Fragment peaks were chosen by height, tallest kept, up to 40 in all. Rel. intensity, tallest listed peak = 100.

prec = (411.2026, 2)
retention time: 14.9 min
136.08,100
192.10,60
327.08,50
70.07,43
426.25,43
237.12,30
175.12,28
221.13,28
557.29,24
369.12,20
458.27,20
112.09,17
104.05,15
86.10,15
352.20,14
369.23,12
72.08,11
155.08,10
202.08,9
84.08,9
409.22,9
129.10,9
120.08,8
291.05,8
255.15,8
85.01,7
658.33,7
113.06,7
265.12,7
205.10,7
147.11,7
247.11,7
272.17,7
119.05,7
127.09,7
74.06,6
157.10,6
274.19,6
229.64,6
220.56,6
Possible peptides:
* YTMGPPR, confident, 99%
Theoretical neutral mass: 820.3902 Da | Mass error: +0.6 ppm | Share of listed intensity explained: 56% | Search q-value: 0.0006 | Neutral mass: 820.391 Da | Termini: one end was not made by the enzyme
Fragment matches:
136.08,100 immonium Y
192.10,60 ?
327.08,50 ?
70.07,43 immonium P
426.25,43 y4
237.12,30 a2
175.12,28 y1
221.13,28 ?
557.29,24 y5
369.12,20 ?
458.27,20 ?
112.09,17 immonium R-17
104.05,15 immonium M
86.10,15 ?
352.20,14 y3-17
369.23,12 y3
72.08,11 ?
155.08,10 GP internal
202.08,9 ?
84.08,9 ?
409.22,9 y4-17
129.10,9 ?
120.08,8 ?
291.05,8 ?
255.15,8 y2-17
85.01,7 ?
658.33,7 y6
113.06,7 ?
265.12,7 b2
205.10,7 ?
147.11,7 ?
247.11,7 b2-18
272.17,7 y2
119.05,7 ?
127.09,7 GP-28 internal
74.06,6 immonium T
157.10,6 ?
274.19,6 ?
229.64,6 ?
220.56,6 ?

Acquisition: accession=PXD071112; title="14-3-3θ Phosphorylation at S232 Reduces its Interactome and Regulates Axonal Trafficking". Taxon: Mus musculus. Recorded for this sample: material: cerebral cortex; genotype: Cre control; sex: female; time: 3 months of age; extract: anti-14-3-3θ immunoprecipitation. Proteolytic enzyme: trypsin. Precursors were fragmented using HCD; instrument: LTQ Orbitrap Velos.